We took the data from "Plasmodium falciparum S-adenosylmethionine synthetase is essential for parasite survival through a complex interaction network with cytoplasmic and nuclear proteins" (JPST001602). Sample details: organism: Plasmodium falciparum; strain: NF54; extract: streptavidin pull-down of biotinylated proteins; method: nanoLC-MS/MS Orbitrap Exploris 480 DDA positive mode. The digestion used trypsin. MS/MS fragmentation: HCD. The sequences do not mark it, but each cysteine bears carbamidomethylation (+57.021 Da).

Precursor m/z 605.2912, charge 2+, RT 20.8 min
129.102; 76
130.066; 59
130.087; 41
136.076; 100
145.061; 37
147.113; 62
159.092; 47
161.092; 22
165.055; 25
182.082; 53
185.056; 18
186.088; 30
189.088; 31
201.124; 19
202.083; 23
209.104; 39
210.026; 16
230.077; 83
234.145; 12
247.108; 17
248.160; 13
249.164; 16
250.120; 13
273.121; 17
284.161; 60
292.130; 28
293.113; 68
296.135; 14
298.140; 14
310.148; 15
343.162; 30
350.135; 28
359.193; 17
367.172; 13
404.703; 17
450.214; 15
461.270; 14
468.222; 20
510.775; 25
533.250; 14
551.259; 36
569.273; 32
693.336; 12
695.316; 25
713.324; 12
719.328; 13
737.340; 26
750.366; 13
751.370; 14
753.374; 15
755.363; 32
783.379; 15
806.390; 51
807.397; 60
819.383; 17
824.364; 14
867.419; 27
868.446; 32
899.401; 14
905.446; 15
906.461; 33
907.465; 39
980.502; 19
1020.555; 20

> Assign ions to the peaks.
147.11	y1 +K
234.15	y2 +S
461.27	y4 +NL
753.37	y6 +YE
867.42	y7 +N
980.50	y8 +I
230.08	b2 +ND
343.16	b3 +I
129.10	y1-H2O
130.09	y1-NH3
202.08	a2
136.08	imm(Y)

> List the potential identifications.
* NDINYENLSK (99%)

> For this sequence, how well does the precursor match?
A theoretical m/z of 605.2909 puts the error at +0.4 ppm.

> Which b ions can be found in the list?
b2 and b3.

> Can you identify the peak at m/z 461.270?
The m/z 461.270 peak is y4, meaning the last 4 residues (NLSK), charge 1+.